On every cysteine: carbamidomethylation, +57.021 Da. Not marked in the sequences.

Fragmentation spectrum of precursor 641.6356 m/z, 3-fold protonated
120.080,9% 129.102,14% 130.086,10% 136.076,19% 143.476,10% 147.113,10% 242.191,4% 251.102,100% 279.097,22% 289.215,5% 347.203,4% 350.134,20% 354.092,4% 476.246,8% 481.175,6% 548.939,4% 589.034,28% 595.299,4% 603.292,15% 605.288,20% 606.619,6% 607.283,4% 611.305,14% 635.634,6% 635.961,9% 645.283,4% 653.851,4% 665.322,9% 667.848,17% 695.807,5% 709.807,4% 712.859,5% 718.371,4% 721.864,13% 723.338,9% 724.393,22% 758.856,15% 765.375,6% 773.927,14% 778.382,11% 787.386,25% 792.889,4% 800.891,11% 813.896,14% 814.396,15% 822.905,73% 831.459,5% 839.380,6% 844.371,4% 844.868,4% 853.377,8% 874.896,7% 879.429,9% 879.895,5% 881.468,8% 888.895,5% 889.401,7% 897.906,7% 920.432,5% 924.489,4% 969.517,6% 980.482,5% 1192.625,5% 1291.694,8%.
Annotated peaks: -
Interpretation: not identified

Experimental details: The sample was prepared from Caenorhabditis elegans. Sample details: treatment: BS3 cross-linking; dose: 0.5 mM BS3; extract: in-gel trypsin digest of cross-linked bands. Enzymatic digestion was performed using trypsin. Instrument = Orbitrap Ascend.